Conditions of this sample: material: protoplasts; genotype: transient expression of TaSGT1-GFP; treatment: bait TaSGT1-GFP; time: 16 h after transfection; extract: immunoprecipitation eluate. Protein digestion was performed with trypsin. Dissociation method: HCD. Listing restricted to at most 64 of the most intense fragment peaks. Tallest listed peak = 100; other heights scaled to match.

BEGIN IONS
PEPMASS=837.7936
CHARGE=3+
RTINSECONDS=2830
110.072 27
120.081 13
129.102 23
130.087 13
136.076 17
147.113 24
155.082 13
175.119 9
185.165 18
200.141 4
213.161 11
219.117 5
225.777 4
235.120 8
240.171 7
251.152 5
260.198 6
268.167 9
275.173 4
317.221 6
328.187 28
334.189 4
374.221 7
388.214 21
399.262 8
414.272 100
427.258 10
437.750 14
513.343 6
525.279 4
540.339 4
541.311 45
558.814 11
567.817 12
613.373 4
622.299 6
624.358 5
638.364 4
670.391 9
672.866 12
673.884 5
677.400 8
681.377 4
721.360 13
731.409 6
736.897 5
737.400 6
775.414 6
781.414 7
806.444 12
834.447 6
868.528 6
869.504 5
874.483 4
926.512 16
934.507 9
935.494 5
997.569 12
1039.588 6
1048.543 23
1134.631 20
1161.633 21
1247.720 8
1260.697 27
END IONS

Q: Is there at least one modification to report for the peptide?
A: No reportable modification.

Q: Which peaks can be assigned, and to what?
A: 147.11 -> y(1) +K | 275.17 -> y(2) +Q | 613.37 -> y(5) +PQL | 670.39 -> y(6) +G | 926.51 -> y(9) +GAQ | 1039.59 -> y(10) +L | 541.31 -> b(5) | 638.36 -> b(6) +P | 775.41 -> b(7) +H | 388.21 -> b(7) 2+ | 874.48 -> b(8) +V | 437.75 -> b(8) 2+ | 558.81 -> b(10) 2+ +IE | 672.87 -> b(12) 2+ +LD | 736.90 -> b(13) 2+ +Q | 129.10 -> y(1)-H2O | 130.09 -> y(1)-NH3 | 781.41 -> y(7)-NH3 | 334.19 -> internal PHV | 110.07 -> H immonium | 737.40 -> b(13) 2+ iso1

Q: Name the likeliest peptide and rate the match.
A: RIGVDPHVIELDQLGAQGPQLQK, 0.99

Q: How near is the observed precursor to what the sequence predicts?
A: The calculated m/z equals 837.7941; accordingly, the error equals -0.6 ppm.

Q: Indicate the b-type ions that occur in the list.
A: b5, b6, b7, b8, b10, b12 and b13.

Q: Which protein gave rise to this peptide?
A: Glutaredoxin domain-containing protein (LOC123164196, A0A1D6D173), residues 92 to 114; number of other genes with the same peptide: 1.